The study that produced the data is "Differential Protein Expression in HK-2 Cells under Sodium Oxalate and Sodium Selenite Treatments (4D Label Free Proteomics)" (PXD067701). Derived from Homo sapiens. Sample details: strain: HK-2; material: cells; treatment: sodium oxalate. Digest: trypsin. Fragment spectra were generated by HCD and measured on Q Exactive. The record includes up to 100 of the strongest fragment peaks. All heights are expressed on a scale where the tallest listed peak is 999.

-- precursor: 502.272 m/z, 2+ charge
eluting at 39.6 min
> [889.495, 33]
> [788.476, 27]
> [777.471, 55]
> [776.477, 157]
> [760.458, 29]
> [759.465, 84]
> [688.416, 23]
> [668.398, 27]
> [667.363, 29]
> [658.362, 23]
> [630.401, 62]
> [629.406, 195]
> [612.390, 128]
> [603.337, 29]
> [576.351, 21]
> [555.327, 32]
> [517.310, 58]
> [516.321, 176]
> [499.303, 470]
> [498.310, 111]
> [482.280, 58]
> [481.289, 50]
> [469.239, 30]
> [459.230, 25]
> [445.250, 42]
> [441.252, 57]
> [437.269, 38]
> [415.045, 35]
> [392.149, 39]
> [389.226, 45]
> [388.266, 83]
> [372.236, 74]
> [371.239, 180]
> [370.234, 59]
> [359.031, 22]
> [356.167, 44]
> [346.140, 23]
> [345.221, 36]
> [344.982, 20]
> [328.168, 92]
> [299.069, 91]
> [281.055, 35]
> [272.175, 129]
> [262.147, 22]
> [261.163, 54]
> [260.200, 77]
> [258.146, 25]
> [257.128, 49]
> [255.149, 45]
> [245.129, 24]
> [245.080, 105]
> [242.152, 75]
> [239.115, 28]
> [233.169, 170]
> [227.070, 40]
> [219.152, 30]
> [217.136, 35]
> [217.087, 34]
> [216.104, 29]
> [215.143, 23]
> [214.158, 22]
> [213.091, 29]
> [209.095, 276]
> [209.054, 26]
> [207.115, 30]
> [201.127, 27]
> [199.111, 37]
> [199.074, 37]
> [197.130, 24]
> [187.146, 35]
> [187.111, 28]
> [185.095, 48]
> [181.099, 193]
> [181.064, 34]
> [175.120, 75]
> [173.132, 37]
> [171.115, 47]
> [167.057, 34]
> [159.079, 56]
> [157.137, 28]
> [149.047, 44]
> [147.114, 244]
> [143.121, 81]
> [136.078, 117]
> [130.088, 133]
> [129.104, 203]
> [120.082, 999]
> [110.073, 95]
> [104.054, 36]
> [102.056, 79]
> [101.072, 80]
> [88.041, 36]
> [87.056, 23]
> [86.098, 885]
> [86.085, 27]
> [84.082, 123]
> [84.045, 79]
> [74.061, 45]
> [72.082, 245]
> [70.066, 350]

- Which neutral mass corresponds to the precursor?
  M = (m/z − 1.00728) × 2 = 1002.529 Da.

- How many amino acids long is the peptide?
  8 residues.

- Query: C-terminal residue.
  Arginine, symbol R.

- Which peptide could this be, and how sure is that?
  #1 EDFIQVPR (prob. 99%)

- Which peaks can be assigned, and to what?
  175.12 [y1], 272.18 [y2], 371.24 [y3], 499.30 [y4], 612.39 [y5], 759.47 [y6], 245.08 [b2], 392.15 [b3], 255.15 [y2-NH3], 482.28 [y4-NH3], 227.07 [b2-H2O], 102.06 [a1], 217.09 [a2], 197.13 [int VP], 214.16 [int IQ-CO], 233.17 [int FI-CO], 242.15 [int IQ], 261.16 [int FI], 70.07 [imm P], 72.08 [imm V], 84.05 [imm E-H2O], 86.10 [imm L/I], 88.04 [imm D], 101.07 [imm Q], 120.08 [imm F]

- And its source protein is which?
  RNA-binding protein FXR1 (FXR1, P51114), residues 283 to 290.

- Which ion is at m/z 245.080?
  The peak at m/z 245.080 is assigned to b2, which represents the first 2 residues (ED), charge 1+.

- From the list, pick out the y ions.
  y1, y2, y3, y4, y5 and y6.